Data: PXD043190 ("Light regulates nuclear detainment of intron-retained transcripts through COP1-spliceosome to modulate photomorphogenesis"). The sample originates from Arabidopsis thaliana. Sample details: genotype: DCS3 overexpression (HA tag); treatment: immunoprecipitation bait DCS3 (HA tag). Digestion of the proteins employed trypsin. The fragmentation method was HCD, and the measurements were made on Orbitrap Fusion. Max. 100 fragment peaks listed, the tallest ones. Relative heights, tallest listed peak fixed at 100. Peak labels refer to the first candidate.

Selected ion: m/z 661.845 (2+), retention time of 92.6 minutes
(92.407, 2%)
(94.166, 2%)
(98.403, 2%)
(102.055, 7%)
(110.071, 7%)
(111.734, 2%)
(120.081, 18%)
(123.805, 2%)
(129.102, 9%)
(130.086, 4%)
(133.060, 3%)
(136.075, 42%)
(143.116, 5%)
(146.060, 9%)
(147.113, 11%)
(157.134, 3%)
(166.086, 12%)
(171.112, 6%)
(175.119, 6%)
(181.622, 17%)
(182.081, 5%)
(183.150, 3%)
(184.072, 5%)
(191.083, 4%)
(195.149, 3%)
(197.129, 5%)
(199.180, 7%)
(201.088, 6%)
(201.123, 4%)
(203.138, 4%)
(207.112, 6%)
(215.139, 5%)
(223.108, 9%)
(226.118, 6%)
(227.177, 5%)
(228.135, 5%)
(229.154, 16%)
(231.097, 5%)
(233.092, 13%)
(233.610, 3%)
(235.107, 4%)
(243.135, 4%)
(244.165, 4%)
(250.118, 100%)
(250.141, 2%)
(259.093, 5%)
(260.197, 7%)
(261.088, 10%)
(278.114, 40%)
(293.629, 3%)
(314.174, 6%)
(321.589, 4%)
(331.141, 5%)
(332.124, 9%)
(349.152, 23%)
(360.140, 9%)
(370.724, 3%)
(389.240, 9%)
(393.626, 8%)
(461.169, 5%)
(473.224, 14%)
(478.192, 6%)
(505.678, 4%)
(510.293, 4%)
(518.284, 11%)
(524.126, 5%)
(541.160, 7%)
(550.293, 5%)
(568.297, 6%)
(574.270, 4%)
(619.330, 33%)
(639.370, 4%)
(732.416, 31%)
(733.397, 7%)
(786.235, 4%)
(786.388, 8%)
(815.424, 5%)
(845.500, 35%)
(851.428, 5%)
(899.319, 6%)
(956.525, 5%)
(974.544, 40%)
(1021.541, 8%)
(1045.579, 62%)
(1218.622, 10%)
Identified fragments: 102.055 = E immonium | 129.102 = y1-H2O | 130.086 = y1-NH3 | 136.075 = Y immonium | 147.113 = y1 | 197.129 = int(LT-H2O) | 199.180 = int(LL-CO) | 201.088 = int(AE) | 207.112 = int(YA-CO) | 215.139 = int(LT) | 227.177 = int(LL) | 231.097 = int(TE) | 235.107 = int(YA) | 243.135 = int(EL) | 250.118 = a2 | 259.093 = int(EE) | 260.197 = y2 | 261.088 = b2-NH3 | 278.114 = b2 | 314.174 = int(AEL) | 331.141 = b3-H2O | 332.124 = b3-NH3 | 349.152 = b3 | 360.140 = int(TEE) | 389.240 = y3 | 461.169 = b4-NH3 | 473.224 = int(LTEE) | 478.192 = b4 | 518.284 = y4 | 619.330 = y5 | 732.416 = y6 | 845.500 = y7 | 956.525 = y8-H2O | 974.544 = y8 | 1045.579 = y9
Proposed sequence: NYAELLTEELK
Assignment confidence: very high, 99%
Modifications: none | Calculated monoisotopic mass: 1321.6765 Da | Explained intensity: 66% | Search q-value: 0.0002 | Observed mass: 1321.675 Da